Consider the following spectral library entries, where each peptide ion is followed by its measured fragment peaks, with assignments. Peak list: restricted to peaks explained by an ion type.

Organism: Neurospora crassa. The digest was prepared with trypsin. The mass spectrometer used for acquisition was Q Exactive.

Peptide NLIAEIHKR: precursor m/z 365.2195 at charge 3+
pk 110.072 558 = imm(H)
pk 158.093 99 = y1-NH3+
pk 175.119 1000 = y1+
pk 200.140 884 = a2+
pk 220.641 405 = y3++
pk 277.183 469 = y4++
pk 303.214 529 = y2+
pk 314.172 172 = IAE internal
pk 332.698 415 = y5-H2O++
pk 341.703 307 = y5++
pk 377.223 805 = y6++
pk 433.765 229 = y7++
pk 440.274 741 = y3+
pk 553.360 549 = y4+
pk 682.401 395 = y5+
pk 753.440 617 = y6+
Match confidence: almost certain

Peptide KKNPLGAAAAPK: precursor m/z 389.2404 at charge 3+
pk 129.103 1000 = b2++
pk 130.087 204 = y1-NH3+
pk 147.113 280 = y1+
pk 200.104 87 = GAA internal
pk 226.156 102 = y2-H2O+
pk 244.166 485 = y2+
pk 271.140 115 = GAAA internal
pk 315.204 95 = y3+
pk 339.205 55 = PLGA internal
pk 340.201 63 = KNP internal
pk 386.240 81 = y4+
pk 457.280 65 = y5+
pk 585.339 151 = y7+
Match confidence: almost certain

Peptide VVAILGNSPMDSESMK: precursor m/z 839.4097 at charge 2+
pk 102.055 54 = imm(E)
pk 129.103 288 = y1-H2O+
pk 130.087 141 = y1-NH3+
pk 147.113 155 = y1+
pk 157.134 242 = AI-CO internal
pk 171.113 138 = VA internal
pk 171.150 366 = a2+
pk 185.093 202 = SP internal
pk 185.129 143 = AI internal
pk 199.145 747 = b2+
pk 270.182 1000 = b3+
pk 278.155 48 = y2+
pk 284.198 153 = VAI internal
pk 298.212 80 = AIL internal
pk 344.128 107 = PMD internal
pk 355.272 198 = a4+
pk 365.187 99 = y3+
pk 383.265 206 = b4+
pk 581.264 187 = y5+
pk 696.287 87 = y6+
pk 924.381 384 = y8+
pk 1011.406 114 = y9+
pk 1182.482 256 = y11+
Match confidence: almost certain